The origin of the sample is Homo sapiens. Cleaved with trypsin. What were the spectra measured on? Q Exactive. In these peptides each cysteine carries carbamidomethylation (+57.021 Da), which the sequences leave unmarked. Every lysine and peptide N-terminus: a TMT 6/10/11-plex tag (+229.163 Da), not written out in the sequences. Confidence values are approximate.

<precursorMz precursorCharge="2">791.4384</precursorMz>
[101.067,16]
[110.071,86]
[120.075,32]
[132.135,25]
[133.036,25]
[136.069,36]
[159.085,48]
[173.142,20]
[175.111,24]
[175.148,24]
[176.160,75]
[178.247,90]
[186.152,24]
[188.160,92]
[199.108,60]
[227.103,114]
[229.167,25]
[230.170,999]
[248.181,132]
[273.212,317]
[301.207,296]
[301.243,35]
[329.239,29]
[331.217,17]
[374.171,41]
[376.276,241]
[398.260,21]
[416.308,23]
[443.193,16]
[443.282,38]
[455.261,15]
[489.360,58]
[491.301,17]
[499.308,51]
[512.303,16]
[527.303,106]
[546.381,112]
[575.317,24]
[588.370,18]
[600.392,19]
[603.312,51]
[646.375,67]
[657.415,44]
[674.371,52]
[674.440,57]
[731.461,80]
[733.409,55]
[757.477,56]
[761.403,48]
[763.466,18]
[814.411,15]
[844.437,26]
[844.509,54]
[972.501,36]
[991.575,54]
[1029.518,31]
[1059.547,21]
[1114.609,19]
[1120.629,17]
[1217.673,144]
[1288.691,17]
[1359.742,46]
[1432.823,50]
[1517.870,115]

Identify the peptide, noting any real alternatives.
1. APEFSM[Oxidation]QGLK (confidence 0.99)

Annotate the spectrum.
whole tag = 230.170 | a1 = 273.212 | b1 = 301.207 | internal-PEF = 374.171 | y1 = 376.276 | b2 = 398.260 | y2 = 489.360 | a3 = 499.308 | b3 = 527.303 | y3 = 546.381 | a4 = 646.375 | y4-NH3 = 657.415 | b4 = 674.371 | y4 = 674.440 | a5 = 733.409 | y5-CH4SO = 757.477 | b5 = 761.403 | b6-CH4SO = 844.437 | y6-CH4SO = 844.509 | b7-CH4SO = 972.501 | y7-CH4SO = 991.575 | b8-CH4SO = 1029.518 | y9-CH4SO = 1217.673